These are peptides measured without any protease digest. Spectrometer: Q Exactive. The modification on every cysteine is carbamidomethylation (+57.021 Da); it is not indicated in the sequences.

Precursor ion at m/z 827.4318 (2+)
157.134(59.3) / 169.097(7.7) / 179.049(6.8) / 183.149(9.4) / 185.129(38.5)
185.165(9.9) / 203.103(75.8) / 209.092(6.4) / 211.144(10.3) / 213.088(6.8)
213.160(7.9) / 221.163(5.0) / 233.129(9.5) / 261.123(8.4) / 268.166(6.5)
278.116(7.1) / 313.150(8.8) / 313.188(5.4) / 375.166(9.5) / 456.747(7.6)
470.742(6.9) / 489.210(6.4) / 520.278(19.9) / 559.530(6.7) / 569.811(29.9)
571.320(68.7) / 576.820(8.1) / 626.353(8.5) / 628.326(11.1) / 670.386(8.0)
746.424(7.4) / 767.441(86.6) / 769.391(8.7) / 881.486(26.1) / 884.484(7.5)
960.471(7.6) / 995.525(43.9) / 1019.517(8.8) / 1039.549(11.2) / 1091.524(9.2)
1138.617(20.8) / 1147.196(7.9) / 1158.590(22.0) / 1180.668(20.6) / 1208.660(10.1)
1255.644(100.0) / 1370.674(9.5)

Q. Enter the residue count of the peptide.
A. It has 15 residues.

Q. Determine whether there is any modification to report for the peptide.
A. No, nothing to report.

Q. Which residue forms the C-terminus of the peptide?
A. That is glutamate (E).

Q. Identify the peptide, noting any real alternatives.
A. AIVDPYNNPVPRGLE
ID confidence: 99%

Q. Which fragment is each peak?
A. {"157.134": "a2", "185.129": "b2", "185.165": "internal IV-CO", "213.088": "internal DP", "213.160": "internal IV", "233.129": "internal PY-CO", "261.123": "internal PY", "278.116": "internal YN", "375.166": "internal PYN", "489.210": "internal PYNN", "571.320": "y5", "628.326": "y11^2+", "670.386": "y6", "767.441": "y7", "881.486": "y8", "995.525": "y9", "1158.590": "y10", "1255.644": "y11", "1370.674": "y12"}

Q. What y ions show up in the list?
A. y5, y6, y7, y8, y9, y10, y11 and y12.